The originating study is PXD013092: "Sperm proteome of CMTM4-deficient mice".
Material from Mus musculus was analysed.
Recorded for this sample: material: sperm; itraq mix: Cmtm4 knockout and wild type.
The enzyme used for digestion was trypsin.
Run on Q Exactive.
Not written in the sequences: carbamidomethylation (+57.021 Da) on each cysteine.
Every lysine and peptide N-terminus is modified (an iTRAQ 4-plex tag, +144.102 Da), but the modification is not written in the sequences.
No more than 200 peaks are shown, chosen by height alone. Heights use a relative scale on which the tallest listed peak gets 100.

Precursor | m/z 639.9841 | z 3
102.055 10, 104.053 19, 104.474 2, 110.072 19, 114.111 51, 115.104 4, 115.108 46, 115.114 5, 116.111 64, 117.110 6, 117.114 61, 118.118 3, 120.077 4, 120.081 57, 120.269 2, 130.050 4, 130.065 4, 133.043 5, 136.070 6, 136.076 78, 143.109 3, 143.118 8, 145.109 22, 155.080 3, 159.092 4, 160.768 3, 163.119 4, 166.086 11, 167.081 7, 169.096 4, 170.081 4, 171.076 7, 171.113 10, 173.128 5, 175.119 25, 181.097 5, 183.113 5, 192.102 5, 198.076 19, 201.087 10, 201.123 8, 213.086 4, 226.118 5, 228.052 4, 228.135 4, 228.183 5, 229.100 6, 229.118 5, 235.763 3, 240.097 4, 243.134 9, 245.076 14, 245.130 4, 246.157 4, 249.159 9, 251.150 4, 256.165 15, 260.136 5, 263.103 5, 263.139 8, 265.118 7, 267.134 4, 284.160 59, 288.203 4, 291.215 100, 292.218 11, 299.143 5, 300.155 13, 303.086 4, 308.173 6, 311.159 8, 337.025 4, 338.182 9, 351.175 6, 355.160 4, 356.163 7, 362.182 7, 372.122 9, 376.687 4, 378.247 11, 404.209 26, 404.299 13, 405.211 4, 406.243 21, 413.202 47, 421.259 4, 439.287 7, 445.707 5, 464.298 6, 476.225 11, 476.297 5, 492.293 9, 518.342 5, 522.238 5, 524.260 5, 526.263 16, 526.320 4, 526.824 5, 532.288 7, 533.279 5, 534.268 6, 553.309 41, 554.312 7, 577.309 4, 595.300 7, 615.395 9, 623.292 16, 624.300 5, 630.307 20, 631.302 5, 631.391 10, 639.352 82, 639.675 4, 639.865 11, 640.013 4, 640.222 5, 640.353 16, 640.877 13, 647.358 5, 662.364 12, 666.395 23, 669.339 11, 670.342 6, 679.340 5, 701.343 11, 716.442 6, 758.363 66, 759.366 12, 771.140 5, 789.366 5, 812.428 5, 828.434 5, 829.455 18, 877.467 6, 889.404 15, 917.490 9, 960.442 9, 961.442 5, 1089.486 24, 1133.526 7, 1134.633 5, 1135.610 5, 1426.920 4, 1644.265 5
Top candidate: MGAPEAGMAEYLFDK (very strong, 99%)
PTMs: only the fixed ones
Molecular formula: C80[13C]6H132N18[15N]2O25S2
Precursor error: +2.5 ppm
Bond coverage: 11 of 14
From protein: Ferritin heavy chain (Fth1, P09528)
Location: 159-173
Organism: Mus musculus
Order not fixed by the main ion series: M1-A3, P4-E5
Peak assignments: Imm-E = 102.055, Imm-M = 104.053, tag reporter = 114.111, tag reporter = 115.104, tag reporter = 115.108, tag reporter = 115.114, tag reporter = 116.111, tag reporter = 117.110, tag reporter = 117.114, tag reporter 13C = 118.118, Imm-F = 120.081, Imm-Y = 136.076, intact tag = 145.109, internal-AP = 169.096, internal-EA = 201.087, internal-GAP = 226.118, internal-FD = 263.103, y(1) = 291.215, y(1) 13C = 292.218, internal-GAPE = 355.160, b(3) = 404.209, b(3) 13C = 405.211, y(2) = 406.243, y(3) = 553.309, y(3) 13C = 554.312, b(5) = 630.307, y(4) = 666.395, b(6) = 701.343, b(7) = 758.363, b(7) 13C = 759.366, y(5)-17 = 812.428, y(5) = 829.455, b(8) = 889.404, b(9) = 960.442, b(9) 13C = 961.442, b(10) = 1089.486